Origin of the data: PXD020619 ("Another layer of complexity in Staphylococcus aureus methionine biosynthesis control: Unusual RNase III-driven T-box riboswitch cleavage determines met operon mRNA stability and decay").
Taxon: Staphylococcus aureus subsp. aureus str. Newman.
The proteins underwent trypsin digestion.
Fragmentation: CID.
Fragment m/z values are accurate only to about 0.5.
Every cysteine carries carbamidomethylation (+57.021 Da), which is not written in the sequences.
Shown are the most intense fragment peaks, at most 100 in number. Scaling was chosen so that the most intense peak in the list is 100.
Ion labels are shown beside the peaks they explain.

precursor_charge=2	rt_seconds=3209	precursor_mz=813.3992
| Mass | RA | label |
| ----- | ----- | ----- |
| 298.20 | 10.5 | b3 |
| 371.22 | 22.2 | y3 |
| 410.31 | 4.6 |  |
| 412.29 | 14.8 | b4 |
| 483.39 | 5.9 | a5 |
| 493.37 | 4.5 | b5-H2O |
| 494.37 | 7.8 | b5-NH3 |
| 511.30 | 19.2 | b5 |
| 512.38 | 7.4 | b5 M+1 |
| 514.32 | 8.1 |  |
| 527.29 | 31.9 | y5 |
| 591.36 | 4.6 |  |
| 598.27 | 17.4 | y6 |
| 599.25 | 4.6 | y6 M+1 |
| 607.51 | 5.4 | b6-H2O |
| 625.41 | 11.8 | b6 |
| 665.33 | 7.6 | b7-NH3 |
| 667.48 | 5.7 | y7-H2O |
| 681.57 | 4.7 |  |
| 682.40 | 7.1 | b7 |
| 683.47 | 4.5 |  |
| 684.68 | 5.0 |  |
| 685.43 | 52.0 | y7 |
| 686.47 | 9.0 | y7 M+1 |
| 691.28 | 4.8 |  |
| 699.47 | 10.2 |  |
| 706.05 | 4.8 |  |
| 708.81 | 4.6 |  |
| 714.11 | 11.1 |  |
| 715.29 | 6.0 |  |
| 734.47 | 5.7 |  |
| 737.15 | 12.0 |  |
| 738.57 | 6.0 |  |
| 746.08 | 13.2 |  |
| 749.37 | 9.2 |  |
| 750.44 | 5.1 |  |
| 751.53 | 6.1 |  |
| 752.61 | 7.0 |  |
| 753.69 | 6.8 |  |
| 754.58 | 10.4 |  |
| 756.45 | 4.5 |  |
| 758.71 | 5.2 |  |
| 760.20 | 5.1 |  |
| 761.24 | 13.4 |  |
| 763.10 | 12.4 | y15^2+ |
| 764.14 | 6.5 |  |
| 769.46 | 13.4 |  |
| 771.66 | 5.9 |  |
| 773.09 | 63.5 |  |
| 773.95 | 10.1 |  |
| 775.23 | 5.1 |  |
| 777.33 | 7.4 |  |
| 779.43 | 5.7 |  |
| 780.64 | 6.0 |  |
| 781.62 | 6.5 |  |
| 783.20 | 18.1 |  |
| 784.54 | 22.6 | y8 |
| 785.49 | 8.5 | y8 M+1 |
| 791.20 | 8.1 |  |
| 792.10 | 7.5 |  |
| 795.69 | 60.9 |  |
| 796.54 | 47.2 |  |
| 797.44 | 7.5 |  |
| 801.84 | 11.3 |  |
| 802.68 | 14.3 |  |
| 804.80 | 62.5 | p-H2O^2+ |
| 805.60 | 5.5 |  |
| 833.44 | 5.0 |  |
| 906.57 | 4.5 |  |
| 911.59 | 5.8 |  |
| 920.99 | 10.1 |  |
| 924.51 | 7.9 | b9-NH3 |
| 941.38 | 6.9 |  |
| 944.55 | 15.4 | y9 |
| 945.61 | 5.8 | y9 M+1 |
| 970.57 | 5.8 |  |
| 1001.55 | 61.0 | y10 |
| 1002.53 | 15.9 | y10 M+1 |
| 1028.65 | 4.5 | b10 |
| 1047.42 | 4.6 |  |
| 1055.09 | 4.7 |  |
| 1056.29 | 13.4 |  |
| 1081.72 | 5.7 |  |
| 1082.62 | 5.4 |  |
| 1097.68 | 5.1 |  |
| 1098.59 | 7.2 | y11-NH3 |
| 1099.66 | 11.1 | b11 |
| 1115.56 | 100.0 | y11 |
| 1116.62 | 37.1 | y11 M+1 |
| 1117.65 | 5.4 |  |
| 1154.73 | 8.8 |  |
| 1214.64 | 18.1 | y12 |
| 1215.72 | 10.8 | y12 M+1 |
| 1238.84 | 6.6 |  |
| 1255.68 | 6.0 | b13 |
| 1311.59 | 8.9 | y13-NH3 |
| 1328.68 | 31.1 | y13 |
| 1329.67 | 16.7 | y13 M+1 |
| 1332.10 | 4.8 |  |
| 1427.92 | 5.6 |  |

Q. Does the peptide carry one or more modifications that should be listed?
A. Yes, it carries a heavy SILAC label on R16.

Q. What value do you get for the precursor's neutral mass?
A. From (m/z − 1.00728) × 2 we get 1624.784 Da.

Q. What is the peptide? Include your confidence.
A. TPVNVNGCVSAGVGER(+10) (0.99)

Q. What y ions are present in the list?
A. y3, y5, y6, y7, y8, y9, y10, y11, y12, y13 and y15.